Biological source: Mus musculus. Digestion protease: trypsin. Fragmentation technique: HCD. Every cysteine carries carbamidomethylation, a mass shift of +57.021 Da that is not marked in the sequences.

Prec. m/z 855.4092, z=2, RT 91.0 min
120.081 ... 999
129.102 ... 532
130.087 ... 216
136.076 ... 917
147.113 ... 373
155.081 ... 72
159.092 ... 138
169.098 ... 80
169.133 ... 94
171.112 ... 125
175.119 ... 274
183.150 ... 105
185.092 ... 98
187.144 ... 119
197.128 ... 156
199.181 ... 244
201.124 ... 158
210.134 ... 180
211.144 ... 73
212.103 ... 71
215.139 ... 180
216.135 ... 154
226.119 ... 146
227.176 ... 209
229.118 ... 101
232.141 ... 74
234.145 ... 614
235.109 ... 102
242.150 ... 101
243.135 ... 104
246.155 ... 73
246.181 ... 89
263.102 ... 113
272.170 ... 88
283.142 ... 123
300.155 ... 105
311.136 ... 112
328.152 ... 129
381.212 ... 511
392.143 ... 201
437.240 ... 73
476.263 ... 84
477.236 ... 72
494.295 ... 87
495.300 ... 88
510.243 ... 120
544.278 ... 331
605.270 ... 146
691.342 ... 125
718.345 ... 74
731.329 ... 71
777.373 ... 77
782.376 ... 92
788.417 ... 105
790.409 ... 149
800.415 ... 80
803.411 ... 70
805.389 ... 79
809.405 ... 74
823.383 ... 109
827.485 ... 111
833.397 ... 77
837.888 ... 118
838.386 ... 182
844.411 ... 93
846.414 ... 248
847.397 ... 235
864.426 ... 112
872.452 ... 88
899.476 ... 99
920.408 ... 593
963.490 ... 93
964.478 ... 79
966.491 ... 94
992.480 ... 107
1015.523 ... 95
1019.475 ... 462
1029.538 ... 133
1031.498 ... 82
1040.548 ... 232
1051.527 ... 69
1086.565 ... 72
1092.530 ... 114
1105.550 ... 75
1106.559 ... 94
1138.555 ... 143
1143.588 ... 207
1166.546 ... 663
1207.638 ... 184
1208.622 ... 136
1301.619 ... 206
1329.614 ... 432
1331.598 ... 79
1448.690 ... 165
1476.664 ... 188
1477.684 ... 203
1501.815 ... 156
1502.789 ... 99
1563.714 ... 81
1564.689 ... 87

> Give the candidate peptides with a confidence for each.
GRDFELSDVFYFSK - very strong

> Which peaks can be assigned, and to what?
147.11 (y1 +K), 234.15 (y2 +S), 381.21 (y3 +F), 544.28 (y4 +Y), 691.34 (y5 +F), 790.41 (y6 +V), 992.48 (y8 +SD), 1105.55 (y9 +L), 605.27 (b5), 718.35 (b6 +L), 805.39 (b7 +S), 920.41 (b8 +D), 1019.48 (b9 +V), 510.24 (b9^2), 1166.55 (b10 +F), 1329.61 (b11 +Y), 1476.66 (b12 +F), 1563.71 (b13 +S), 129.10 (y1-H2O), 130.09 (y1-NH3), 216.14 (y2-H2O), 1138.56 (a10), 1301.62 (a11), 1448.69 (a12), 846.41 (precursor-H2O^2), 201.12 (LS internal), 215.14 (EL-CO internal), 235.11 (FS internal), 243.14 (EL internal), 263.10 (DF internal), 283.14 (FY-CO internal), 311.14 (FY internal), 392.14 (DFE internal), 477.24 (FELS internal), 120.08 (imm(F)), 136.08 (imm(Y)), 1106.56 (y9 13C)

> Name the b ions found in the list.
b5, b6, b7, b8, b9, b10, b11, b12 and b13.

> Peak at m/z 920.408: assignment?
The m/z 920.408 peak is b8, meaning the first 8 residues (GRDFELSD), charge 1+.

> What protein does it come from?
Glycerol-3-phosphate acyltransferase 3 (Gpat3, Q8C0N2), residues 88 to 101.

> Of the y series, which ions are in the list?
y1, y2, y3, y4, y5, y6, y8 and y9.